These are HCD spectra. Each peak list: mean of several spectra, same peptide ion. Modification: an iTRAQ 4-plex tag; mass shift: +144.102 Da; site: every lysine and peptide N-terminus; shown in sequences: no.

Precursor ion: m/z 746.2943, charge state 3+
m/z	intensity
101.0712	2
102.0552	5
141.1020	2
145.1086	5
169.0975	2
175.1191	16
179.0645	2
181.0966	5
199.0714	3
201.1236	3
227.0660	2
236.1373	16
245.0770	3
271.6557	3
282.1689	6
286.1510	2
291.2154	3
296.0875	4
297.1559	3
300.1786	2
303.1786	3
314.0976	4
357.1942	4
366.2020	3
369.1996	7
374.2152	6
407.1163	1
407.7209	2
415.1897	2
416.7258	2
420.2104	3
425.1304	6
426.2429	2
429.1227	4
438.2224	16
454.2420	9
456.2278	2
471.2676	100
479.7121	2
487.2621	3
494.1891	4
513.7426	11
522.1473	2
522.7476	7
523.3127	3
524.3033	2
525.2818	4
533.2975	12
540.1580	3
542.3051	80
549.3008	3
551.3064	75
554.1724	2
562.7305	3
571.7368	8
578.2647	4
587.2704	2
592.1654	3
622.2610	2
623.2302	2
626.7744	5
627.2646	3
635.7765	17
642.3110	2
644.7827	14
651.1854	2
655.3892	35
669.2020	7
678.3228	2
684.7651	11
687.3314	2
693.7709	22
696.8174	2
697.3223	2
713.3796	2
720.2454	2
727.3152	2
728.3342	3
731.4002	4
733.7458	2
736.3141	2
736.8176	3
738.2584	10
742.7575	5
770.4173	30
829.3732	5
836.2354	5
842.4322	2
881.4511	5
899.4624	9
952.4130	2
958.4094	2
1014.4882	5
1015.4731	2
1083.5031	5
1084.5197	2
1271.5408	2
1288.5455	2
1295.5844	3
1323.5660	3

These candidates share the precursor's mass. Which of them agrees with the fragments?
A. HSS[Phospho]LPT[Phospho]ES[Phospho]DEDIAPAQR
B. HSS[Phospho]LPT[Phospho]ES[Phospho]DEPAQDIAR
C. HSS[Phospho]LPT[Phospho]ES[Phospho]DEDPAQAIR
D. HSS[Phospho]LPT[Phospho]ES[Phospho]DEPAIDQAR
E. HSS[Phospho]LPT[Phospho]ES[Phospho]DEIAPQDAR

A, that is, HSS[Phospho]LPT[Phospho]ES[Phospho]DEDIAPAQR. Totals of matched b and y ions: 13 for A, 6 for B, 7 for C, 7 for D and 7 for E.

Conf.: 95%
Fragment assignments: 101.0712 [imm. Q], 102.0552 [imm. E], 141.1020 [internal AP-CO], 145.1086 [whole tag], 169.0975 [internal AP], 175.1191 [y1], 227.0660 [internal DE-H2O], 236.1373 [y4 2+], 245.0770 [internal DE], 271.6557 [y5 2+], 282.1689 [b1], 286.1510 [y2-NH3], 297.1559 [internal PAQ], 303.1786 [y2], 369.1996 [b2], 374.2152 [y3], 415.1897 [b6-H3PO4 2+], 438.2224 [b3-H3PO4], 454.2420 [y4-NH3], 471.2676 [y4], 479.7121 [b7-H3PO4 2+], 525.2818 [y5-NH3], 542.3051 [y5], 551.3064 [b4-H3PO4], 655.3892 [y6], 742.7575 [b11-H3PO4 2+], 770.4173 [y7], 829.3732 [b6-H3PO4], 881.4511 [y8-H2O], 899.4624 [y8], 958.4094 [b7-H3PO4], 1014.4882 [y9], 1083.5031 [y10-H3PO4], 1084.5197 [y10-H3PO4 isotope]